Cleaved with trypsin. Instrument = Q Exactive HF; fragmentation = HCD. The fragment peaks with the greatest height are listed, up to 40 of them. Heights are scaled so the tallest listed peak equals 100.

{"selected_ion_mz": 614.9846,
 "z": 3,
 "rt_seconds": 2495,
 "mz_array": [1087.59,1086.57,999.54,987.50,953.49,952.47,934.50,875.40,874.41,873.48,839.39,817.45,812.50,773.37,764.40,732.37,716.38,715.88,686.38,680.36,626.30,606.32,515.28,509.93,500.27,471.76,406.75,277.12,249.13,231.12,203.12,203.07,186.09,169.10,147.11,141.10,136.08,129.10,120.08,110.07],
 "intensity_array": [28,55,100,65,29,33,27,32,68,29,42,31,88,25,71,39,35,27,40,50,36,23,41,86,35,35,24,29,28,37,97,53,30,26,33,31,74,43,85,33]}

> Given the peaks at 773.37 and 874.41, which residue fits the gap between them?
The step is 101.04; threonine (T) has residue mass 101.05 and matches it.

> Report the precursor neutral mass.
It is 1841.932 Da, since (m/z − 1.00728) × 3 gives that value.

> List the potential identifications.
SDLPASSVVITFHNEAR, confident

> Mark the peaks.
110.07 [H immonium] | 120.08 [F immonium] | 203.07 [b2] | 509.93 [y14^3] | 626.30 [y5] | 680.36 [y12^2] | 715.88 [y13^2] | 716.38 [y13^2 iso1] | 764.40 [y14^2] | 773.37 [y6] | 874.41 [y7] | 987.50 [y8] | 1086.57 [y9]